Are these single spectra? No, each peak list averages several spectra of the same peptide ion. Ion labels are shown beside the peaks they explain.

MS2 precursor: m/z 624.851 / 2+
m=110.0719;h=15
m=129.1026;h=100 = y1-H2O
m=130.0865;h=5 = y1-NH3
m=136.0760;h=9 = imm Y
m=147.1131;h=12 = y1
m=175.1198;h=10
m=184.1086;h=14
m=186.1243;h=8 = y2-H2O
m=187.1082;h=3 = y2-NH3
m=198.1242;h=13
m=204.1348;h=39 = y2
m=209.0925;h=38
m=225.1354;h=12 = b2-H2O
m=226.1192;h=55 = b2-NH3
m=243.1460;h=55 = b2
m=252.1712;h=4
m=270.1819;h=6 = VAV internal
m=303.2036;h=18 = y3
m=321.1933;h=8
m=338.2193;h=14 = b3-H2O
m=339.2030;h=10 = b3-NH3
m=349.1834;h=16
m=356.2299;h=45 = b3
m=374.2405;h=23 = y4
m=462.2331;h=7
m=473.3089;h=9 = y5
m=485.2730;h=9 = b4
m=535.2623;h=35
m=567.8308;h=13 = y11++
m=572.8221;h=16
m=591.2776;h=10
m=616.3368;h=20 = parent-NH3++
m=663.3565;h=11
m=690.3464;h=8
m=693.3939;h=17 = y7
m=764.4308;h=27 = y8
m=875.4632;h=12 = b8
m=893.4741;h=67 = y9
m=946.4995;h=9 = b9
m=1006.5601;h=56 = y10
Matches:
* NKIEAGYVAVGK, very strong, 99%
Molecular formula: C56H93N15O17; Theoretical neutral mass: 1247.6874 Da; Share of listed intensity explained: 76%

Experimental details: Species sampled: Escherichia coli. Fragmentation: HCD.